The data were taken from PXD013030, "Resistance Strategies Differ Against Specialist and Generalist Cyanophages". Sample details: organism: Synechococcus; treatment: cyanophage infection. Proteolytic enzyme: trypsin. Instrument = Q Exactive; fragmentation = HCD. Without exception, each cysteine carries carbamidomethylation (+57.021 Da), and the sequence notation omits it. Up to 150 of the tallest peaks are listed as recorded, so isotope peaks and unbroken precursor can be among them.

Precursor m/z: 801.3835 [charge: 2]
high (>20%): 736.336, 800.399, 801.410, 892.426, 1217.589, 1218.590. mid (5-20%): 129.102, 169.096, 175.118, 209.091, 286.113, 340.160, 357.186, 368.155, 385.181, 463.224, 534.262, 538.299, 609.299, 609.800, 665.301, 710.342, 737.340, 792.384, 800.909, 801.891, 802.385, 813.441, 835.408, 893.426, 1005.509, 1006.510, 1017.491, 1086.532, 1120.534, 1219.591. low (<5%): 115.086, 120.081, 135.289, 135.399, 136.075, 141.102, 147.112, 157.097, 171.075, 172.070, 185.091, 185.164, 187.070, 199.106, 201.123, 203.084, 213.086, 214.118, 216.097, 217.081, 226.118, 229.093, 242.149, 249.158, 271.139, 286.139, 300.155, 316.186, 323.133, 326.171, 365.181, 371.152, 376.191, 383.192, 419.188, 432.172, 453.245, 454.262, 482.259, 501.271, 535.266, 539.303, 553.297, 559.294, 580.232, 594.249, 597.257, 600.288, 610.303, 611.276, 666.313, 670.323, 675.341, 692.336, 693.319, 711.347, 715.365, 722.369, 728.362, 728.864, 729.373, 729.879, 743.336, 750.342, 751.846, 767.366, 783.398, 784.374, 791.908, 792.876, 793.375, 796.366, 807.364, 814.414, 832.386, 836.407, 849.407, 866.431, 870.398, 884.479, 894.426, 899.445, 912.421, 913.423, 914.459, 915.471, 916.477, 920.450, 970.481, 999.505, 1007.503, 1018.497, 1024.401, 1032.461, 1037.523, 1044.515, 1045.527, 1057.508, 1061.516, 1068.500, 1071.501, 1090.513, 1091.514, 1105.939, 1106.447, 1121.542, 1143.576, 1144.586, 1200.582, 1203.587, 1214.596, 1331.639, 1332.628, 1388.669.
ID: VGGGNPDLGVAMASSNR (confident)
Mods: none | Chemical formula: C64H108N22O24S | Precursor error: -6.4 ppm | Bond coverage: 15 of 16 | Observed mass: 1600.752 Da | Order not fixed by the main ion series: S15-N16
Fragment annotation: y(1) = 175.118, y(3) = 376.191, y(4) = 463.224, y(5) = 534.262, y(6) = 665.301, y(7) = 736.336, y(8) = 835.408, y(9) = 892.426, y(10) = 1005.509, y(11) = 1120.534, y(12) = 1217.589, y(12)++ = 609.299, y(13) = 1331.639, y(13)++ = 666.313, y(14) = 1388.669, y(16)++ = 751.846, b(2) = 157.097, b(3) = 214.118, b(4) = 271.139, b(5) = 385.181, b(7) = 597.257, b(8) = 710.342, b(9) = 767.366, b(10) = 866.431, b(12) = 1068.500, y(12)-H2O++ = 600.288, y(16)-NH3++ = 743.336, b(5)-NH3 = 368.155, b(7)-NH3 = 580.232, b(8)-H2O = 692.336, b(8)-NH3 = 693.319, b(9)-NH3 = 750.342, b(10)-NH3 = 849.407, b(11)-NH3 = 920.450, a(2) = 129.102, a(5) = 357.186, prec-H2O++ = 792.384, internal GN = 172.070, internal PD-CO = 185.091, internal AM = 203.084, internal PD = 213.086, internal GGN = 229.093, internal GGGN = 286.113, internal DLG = 286.139, internal PDL = 326.171, internal PDLG = 383.192, internal PDLGV = 482.259, internal PDLGVA = 553.297, y(5) M+1 = 535.266, y(12)++ M+1 = 609.800, y(12)++ M+2 = 610.303, b(8) M+1 = 711.347, y(7) M+1 = 737.340, y(8) M+1 = 836.407, y(9) M+1 = 893.426, y(9) M+2 = 894.426, y(10) M+1 = 1006.510, y(11) M+1 = 1121.542, y(12) M+1 = 1218.590, y(12) M+2 = 1219.591